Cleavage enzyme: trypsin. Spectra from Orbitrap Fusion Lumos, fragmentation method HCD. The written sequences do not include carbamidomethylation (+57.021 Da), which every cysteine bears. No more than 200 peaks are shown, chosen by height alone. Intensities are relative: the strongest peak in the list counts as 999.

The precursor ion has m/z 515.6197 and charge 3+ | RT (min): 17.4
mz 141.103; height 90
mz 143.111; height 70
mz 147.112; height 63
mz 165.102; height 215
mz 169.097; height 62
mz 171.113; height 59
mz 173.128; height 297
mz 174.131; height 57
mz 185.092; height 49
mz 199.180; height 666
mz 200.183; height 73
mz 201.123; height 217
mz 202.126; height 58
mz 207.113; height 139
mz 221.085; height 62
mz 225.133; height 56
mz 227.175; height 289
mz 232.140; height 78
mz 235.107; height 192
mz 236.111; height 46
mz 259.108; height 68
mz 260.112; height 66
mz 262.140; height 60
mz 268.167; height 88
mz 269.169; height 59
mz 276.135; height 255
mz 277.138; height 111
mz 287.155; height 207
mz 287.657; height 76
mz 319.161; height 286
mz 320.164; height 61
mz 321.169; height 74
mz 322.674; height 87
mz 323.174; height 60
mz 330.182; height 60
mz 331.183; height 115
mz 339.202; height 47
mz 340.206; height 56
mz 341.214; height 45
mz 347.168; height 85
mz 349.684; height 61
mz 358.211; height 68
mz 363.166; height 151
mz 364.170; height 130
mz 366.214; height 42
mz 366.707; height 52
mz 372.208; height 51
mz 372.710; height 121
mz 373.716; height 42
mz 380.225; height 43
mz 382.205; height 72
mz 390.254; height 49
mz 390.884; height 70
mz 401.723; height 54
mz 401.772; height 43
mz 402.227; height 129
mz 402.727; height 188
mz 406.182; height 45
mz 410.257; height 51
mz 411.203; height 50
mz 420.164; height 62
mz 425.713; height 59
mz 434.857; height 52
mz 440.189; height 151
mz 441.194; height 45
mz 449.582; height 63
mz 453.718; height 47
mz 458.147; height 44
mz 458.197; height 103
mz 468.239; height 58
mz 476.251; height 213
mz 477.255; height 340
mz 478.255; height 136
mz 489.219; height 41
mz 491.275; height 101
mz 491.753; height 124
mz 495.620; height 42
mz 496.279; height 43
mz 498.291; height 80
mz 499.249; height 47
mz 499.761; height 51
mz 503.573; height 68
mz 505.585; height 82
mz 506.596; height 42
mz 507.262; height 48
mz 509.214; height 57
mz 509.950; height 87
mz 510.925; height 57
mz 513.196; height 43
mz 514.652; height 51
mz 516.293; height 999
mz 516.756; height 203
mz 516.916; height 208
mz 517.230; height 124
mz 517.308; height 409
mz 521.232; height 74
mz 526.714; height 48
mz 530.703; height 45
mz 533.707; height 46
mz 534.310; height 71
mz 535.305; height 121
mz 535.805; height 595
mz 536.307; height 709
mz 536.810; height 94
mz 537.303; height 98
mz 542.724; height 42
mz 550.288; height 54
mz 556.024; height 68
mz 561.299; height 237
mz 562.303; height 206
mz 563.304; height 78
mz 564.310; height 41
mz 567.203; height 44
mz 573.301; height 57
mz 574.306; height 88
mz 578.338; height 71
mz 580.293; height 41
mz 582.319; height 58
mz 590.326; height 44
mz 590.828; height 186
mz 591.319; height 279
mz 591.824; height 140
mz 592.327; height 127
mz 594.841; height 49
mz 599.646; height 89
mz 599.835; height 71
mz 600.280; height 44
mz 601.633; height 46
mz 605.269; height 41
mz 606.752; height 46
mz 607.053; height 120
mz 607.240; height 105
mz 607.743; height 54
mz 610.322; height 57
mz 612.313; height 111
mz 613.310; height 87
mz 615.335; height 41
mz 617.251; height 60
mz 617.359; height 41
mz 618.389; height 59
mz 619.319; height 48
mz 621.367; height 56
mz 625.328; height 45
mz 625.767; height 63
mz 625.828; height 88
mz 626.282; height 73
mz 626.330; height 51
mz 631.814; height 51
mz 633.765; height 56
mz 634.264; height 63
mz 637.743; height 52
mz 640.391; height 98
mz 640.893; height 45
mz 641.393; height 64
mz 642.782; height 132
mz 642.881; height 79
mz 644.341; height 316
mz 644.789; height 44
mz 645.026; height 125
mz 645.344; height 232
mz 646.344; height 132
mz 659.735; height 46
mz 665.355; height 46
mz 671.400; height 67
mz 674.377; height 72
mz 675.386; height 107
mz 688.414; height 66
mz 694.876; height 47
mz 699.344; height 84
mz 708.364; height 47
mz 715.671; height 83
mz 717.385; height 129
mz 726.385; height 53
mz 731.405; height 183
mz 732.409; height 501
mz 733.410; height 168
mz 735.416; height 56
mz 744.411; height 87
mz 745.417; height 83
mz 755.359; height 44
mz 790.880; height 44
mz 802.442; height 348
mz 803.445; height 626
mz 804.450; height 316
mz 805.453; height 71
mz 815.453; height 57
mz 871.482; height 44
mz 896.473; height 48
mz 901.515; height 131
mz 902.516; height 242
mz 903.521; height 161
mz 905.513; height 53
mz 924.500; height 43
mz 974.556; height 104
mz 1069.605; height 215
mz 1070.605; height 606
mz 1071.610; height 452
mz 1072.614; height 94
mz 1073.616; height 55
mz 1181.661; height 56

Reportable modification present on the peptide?
Yes, modified as follows: a diglycine remnant of ubiquitin on K11.

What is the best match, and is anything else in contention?
ISFQPAVAGIK[GG]GDK
P(correct): 0.99

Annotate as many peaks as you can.
802.44: y7 | 644.34: b6 | 173.13: a2 | 319.16: y3 | 561.30: y4 | 645.34: b6 iso1 | 201.12: b2 | 1069.61: y10 | 476.25: b4 | 731.41: y6 | 363.17: internal-SFQ | 646.34: b6 iso2 | 901.52: y8 | 535.31: y10++ | 268.17: internal-PAV | 674.38: y5 | 147.11: y1 | 320.16: y3 iso1 | 330.18: b3-H2O | 262.14: y2 | 202.13: b2 iso1 | 573.30: b5 | 174.13: a2 iso1 | 401.72: y7++ | 726.39: b7-NH3 | 339.20: internal-PAVA | 590.33: y11-H2O++

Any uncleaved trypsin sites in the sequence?
The peptide contains none.